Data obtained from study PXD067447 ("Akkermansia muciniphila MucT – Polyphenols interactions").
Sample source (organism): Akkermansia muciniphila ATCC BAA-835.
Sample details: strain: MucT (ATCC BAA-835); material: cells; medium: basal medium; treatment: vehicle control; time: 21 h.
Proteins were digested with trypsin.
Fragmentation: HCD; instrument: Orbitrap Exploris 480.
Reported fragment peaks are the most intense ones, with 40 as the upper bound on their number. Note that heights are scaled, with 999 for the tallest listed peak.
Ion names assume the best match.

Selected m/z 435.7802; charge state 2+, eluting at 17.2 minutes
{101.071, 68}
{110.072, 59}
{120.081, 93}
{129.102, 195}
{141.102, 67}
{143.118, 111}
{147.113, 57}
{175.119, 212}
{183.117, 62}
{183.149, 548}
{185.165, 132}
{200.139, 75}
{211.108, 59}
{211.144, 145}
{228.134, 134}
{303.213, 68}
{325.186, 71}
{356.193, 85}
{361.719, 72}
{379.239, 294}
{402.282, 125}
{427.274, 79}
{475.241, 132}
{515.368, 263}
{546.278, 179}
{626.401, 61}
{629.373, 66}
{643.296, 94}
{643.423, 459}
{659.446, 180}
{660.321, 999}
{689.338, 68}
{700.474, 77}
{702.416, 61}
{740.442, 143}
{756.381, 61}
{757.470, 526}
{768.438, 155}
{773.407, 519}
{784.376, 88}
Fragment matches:
- y1, 147.11
- y2, 303.21
- y3, 402.28
- y4, 515.37
- y5, 643.42
- y6, 757.47
- y6 2+, 379.24
- b2, 228.13
- b3, 356.19
- y1-H2O, 129.10
- y5-NH3, 626.40
- y6-NH3, 740.44
- b2-NH3, 211.11
- a2, 200.14
- imm(Q), 101.07
Possible sequences:
- INQLVRK (prob. 99%)
Mods: none
Elemental formula: C38H71N13O10
Theoretical neutral mass: 869.5447 Da
Mass error: +1.3 ppm
Matched intensity: 38%
Bonds covered: 6 of 6
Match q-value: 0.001
Taxon: Akkermansia muciniphila
Precursor neutral mass: 869.546 Da
Termini: one end was not made by the enzyme
Order not shown by the fragments: none